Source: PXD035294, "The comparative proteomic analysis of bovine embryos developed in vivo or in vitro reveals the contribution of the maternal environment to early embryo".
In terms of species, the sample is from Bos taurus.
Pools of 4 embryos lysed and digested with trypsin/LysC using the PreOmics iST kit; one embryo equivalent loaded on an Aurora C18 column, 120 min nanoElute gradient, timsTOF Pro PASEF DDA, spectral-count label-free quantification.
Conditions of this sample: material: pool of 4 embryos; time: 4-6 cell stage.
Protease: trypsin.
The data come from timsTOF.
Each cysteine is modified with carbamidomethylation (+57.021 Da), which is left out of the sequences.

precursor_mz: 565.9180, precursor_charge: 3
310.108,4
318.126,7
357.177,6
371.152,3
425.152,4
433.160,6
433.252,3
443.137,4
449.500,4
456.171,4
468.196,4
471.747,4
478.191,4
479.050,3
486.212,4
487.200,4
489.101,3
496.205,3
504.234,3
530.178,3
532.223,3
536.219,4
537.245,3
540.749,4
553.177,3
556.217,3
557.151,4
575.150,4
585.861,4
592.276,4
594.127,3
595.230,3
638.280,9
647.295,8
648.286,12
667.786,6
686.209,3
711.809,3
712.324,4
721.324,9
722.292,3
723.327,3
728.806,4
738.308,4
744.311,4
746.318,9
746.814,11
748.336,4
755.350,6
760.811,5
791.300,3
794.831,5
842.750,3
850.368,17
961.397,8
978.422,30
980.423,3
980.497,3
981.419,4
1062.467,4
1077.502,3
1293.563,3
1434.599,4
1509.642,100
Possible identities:
1. SVSETDVQEECREK (prob. 0.99)
Modified residues: only the fixed ones; Formula: C66H110N20O30S; Calculated mass: 1694.7417 Da; Mass error: -5.6 ppm; Explained intensity: 56%; Bond coverage: 9 of 13; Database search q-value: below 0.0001; Protein: Nuclear autoantigenic sperm protein (NASP, Q2T9P4); Organism: Bos taurus; Residues the ladder does not order: S1-V2, C11-K14
Peak annotations:
310.108,4 ?
318.126,7 internal SET
357.177,6 internal VQE
371.152,3 ?
425.152,4 ?
433.160,6 ?
433.252,3 ?
443.137,4 ?
449.500,4 ?
456.171,4 ?
468.196,4 ?
471.747,4 ?
478.191,4 ?
479.050,3 ?
486.212,4 b5-H2O
487.200,4 ?
489.101,3 ?
496.205,3 ?
504.234,3 b5
530.178,3 ?
532.223,3 ?
536.219,4 ?
537.245,3 ?
540.749,4 ?
553.177,3 ?
556.217,3 ?
557.151,4 ?
575.150,4 ?
585.861,4 ?
592.276,4 y4
594.127,3 ?
595.230,3 ?
638.280,9 y10-H2O++
647.295,8 y10++
648.286,12 ?
667.786,6 ?
686.209,3 ?
711.809,3 y11++
712.324,4 ?
721.324,9 y5
722.292,3 ?
723.327,3 ?
728.806,4 ?
738.308,4 ?
744.311,4 ?
746.318,9 y12-H2O++
746.814,11 y12-NH3++
748.336,4 ?
755.350,6 ?
760.811,5 ?
791.300,3 ?
794.831,5 ?
842.750,3 ?
850.368,17 y6
961.397,8 y7-NH3
978.422,30 y7
980.423,3 ?
980.497,3 ?
981.419,4 ?
1062.467,4 ?
1077.502,3 y8
1293.563,3 y10
1434.599,4 ?
1509.642,100 y12